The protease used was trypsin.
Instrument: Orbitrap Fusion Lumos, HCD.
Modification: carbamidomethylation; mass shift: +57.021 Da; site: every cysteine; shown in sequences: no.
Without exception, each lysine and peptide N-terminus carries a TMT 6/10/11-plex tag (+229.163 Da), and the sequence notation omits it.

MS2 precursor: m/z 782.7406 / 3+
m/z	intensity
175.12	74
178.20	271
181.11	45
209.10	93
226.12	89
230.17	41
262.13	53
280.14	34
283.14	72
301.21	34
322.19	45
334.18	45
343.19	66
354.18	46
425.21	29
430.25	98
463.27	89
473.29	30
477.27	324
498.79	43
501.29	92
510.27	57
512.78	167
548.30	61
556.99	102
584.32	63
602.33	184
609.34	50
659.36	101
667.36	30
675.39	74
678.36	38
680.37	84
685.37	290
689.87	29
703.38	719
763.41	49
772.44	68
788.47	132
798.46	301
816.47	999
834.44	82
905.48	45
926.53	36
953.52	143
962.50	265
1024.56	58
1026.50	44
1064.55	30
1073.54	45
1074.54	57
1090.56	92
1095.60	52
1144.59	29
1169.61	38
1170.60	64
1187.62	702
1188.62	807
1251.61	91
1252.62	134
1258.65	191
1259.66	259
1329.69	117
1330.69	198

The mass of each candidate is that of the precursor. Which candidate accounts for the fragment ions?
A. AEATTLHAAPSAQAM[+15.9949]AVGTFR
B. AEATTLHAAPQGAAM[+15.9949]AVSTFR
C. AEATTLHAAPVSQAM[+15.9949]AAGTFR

The peptide is AEATTLHAAPQGAAM[+15.9949]AVSTFR (B).

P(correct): 99%
Interpreted peaks:
ion	m/z
y1	175.12
y2	322.19
y4	510.27
y5	609.34
y6	680.37
y10	1026.50
y12	1251.61
b1	301.21
b2	430.25
b3	501.29
b4	602.33
b5	703.38
b6	816.47
b7	953.52
b7++	477.27
b8	1024.56
b8++	512.78
b9	1095.60
b9++	548.30
y7-CH4SO	763.41
y8-CH4SO	834.44
y9-CH4SO	905.48
y10-CH4SO	962.50
y11-CH4SO	1090.56
y12-CH4SO	1187.62
y13-CH4SO	1258.65
y14-CH4SO	1329.69
b4-H2O	584.32
b5-H2O	685.37
b6-H2O	798.46
a3	473.29
a5	675.39
a6	788.47
int. HA-CO	181.11
int. HA	209.10
int. PQ	226.12
int. HAA	280.14
int. PQG	283.14
int. APQG	354.18
int. PQGAA	425.21
intact tag	230.17
y12-CH4SO isotope	1188.62
y12 isotope	1252.62
y13-CH4SO isotope	1259.66